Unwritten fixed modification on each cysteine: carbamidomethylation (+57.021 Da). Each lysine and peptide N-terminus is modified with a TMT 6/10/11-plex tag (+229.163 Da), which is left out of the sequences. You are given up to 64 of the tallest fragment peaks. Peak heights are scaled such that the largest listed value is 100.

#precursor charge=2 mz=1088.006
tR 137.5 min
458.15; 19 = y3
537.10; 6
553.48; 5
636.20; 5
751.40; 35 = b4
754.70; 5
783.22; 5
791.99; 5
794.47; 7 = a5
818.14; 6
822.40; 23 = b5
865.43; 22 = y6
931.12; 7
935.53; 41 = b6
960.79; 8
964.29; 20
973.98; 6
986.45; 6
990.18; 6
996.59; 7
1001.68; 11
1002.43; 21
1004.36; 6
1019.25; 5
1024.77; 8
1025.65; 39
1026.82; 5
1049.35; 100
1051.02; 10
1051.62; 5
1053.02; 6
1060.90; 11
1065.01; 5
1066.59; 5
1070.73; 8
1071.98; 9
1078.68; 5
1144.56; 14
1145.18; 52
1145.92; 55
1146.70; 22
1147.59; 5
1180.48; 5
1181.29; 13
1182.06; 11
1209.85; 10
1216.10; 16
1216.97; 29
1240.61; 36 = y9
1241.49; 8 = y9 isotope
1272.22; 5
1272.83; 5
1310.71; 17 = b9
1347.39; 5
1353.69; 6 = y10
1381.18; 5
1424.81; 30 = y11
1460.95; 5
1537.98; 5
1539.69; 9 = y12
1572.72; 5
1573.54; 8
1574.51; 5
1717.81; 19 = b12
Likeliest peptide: FCVDAIPYDEYDWPR - firm, 99%
Mods: only the fixed ones; Chemical formula: C98[13C]4H140N21[15N]O29S; Explained intensity: 30%; Bonds covered: 6 of 14; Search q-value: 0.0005; Protein match: Uncharacterized protein (PAPYR_10728, A0ABQ8U5B0); Protein positions: 141-155; Neutral mass: 2173.997 Da; Order taken from the database: F1-V3, P7-D9, E10-D12, W13-R15

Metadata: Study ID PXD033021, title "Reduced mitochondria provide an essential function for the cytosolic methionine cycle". Sample source (organism): Paratrimastix pyriformis. Recorded for this sample: material: cells; tmt channels: differential centrifugation subcellular fractions (LOPIT). The proteins had been digested by trypsin. Spectra from Orbitrap Fusion, fragmentation method CID. Expect fragment mass errors of up to 0.5 m/z.